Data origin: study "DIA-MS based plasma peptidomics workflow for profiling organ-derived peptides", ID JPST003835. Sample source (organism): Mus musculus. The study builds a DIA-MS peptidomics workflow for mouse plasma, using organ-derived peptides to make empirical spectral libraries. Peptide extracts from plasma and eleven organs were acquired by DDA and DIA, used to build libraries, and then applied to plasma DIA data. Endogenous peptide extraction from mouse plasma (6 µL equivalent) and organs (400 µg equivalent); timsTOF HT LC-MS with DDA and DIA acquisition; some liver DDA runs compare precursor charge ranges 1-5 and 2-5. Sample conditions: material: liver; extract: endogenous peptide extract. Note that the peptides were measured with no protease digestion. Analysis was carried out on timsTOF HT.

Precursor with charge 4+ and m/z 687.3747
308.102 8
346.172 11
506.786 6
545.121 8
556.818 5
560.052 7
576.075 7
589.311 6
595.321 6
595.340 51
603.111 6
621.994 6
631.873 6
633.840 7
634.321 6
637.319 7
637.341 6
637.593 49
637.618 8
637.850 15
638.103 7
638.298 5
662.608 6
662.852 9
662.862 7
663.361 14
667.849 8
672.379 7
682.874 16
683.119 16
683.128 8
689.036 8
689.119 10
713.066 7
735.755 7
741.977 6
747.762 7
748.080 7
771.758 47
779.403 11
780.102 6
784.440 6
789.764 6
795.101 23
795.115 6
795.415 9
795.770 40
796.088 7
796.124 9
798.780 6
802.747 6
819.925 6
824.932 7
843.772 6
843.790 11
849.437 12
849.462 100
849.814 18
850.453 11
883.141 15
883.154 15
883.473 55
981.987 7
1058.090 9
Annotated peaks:
595.340 → y10 2+
795.101 → y21 3+
849.462 → y22 3+ +Y
637.341 → y22 4+
883.141 → y23 3+ +T
662.608 → y23 4+
634.321 → b6
779.403 → b14 2+
682.874 → precursor-H2O 4+
683.119 → precursor-NH3 4+
662.862 → y23 4+ 13C
683.128 → precursor-H2O 4+ 13C
Sequence: VTYAAQVHLKSPFDPDNKRVKGIY
Match probability: 60%
Measured neutral mass: 2745.470 Da